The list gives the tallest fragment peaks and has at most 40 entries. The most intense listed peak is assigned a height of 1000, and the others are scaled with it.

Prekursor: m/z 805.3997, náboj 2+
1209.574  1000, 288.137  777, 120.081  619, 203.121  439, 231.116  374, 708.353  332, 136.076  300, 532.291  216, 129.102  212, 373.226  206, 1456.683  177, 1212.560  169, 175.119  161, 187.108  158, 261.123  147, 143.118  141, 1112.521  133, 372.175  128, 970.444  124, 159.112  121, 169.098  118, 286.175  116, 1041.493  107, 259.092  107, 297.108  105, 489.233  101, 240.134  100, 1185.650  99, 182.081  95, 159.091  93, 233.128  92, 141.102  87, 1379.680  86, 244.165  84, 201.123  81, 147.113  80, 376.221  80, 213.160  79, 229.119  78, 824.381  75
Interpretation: MVGIPAAFDMMLTGR - 0.99
PTMs: none; Elemental formula: C70H116N18O19S3; Calculated monoisotopic mass: 1608.7826 Da; Error: +1.4 ppm; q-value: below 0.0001; Taxon: Ovis aries; Order not shown by the fragments: M1-V2, F8-D9, M10-G14
Explained peaks:
y(1)+: 175.119
y(6)+: 708.353
y(8)+: 970.444
y(9)+: 1041.493
y(10)+: 1112.521
y(11)+: 1209.574
y(13)+: 1379.680
b(2)+: 231.116
b(3)+: 288.137
a(2)+: 203.121
int(PA-CO): 141.102
int(PA): 169.098
int(PAA): 240.134
imm F: 120.081

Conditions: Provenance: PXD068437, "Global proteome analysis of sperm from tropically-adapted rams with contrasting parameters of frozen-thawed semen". Sample: Ovis aries. The sample: strain: hair sheep. The protease used was trypsin. Data were collected on Q Exactive Plus.